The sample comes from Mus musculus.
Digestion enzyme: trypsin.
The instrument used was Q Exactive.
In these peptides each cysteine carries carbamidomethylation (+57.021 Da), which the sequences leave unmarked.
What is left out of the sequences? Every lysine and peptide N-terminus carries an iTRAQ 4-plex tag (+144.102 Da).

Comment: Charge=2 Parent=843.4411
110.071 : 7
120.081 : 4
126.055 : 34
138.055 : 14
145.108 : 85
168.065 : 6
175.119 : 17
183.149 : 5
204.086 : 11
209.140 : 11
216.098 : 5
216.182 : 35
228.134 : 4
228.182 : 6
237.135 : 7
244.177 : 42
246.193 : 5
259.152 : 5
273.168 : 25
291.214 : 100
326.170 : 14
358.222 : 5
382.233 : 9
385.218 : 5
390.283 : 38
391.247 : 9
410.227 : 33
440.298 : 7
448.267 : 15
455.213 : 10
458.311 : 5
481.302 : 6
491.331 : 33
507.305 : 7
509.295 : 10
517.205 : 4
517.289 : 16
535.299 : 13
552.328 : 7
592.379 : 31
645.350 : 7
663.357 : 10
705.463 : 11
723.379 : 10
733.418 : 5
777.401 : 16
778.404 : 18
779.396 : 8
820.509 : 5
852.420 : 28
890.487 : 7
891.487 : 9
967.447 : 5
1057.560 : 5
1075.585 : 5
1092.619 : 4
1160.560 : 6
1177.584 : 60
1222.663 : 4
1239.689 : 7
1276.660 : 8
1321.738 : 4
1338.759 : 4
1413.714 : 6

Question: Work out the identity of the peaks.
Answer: {"175.119": "y1 +R", "723.379": "y6", "852.420": "y7 +E", "967.447": "y8 +D", "1177.584": "y10 +PL", "1276.660": "y11 +V", "1413.714": "y12 +H", "273.168": "b1 +Q", "410.227": "b2 +H", "509.295": "b3 +V", "385.218": "y3-NH3", "1160.560": "y10-NH3", "382.233": "a2", "481.302": "a3", "326.170": "int. PLD", "455.213": "int. PLDE", "110.071": "H immonium", "145.108": "intact tag"}

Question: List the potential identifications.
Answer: QHVPLDEYSANLR
Assignment confidence: high
Other contenders: none in contention

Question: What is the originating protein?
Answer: Isoamyl acetate-hydrolyzing esterase 1 homolog (Iah1, Q9DB29), residues 100 to 112.

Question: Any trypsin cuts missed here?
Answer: The peptide contains none.

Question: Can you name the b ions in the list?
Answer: b1, b2 and b3.

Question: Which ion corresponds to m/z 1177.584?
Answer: The peak at m/z 1177.584 belongs to y10, i.e. the last 10 residues (PLDEYSANLR), charge 1+.